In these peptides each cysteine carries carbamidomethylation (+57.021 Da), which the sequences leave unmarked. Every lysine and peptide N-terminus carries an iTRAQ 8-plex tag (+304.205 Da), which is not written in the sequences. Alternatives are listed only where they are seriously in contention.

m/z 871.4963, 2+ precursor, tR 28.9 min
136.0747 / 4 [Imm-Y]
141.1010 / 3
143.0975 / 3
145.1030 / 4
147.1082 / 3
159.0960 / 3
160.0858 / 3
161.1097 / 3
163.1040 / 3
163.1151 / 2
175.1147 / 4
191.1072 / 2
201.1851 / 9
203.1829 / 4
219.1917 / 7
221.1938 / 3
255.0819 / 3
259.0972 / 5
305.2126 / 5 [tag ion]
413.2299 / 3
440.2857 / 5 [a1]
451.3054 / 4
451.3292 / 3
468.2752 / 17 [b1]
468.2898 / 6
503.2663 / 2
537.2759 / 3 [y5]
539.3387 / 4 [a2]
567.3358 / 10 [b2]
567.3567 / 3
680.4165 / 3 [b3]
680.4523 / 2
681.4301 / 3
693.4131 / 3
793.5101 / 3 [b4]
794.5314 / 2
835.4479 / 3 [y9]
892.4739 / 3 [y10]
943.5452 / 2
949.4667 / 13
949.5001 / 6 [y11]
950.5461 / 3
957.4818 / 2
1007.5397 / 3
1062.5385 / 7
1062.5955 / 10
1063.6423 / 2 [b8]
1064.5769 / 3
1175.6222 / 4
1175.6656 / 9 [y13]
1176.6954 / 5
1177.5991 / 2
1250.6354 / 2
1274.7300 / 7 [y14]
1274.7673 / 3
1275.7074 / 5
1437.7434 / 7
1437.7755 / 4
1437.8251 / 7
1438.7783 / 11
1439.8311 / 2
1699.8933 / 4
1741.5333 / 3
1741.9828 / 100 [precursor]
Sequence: YVILGGGVAAGYAAR (99%)
Chemical formula: C73[13C]7H128N21[15N]O21
Mass error: -2.8 ppm
Intensity explained: 48%
Bond coverage: 8 of 14
Taxon: Arachis hypogaea
Stretches of unproven order: G7-V8, G11-R15

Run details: organism=Arachis hypogaea. iTRAQ-labelled peptides pooled, fractionated by high-pH (pH 9.8) reversed-phase HPLC on a Prominence system, fractions analysed on a TripleTOF 5600. Sample conditions: run type: fraction series; material: shell; extract: high-pH reversed-phase peptide fraction; itraq channels: mixed treatment conditions. Protease for the digest: trypsin. Which instrument? TripleTOF 5600.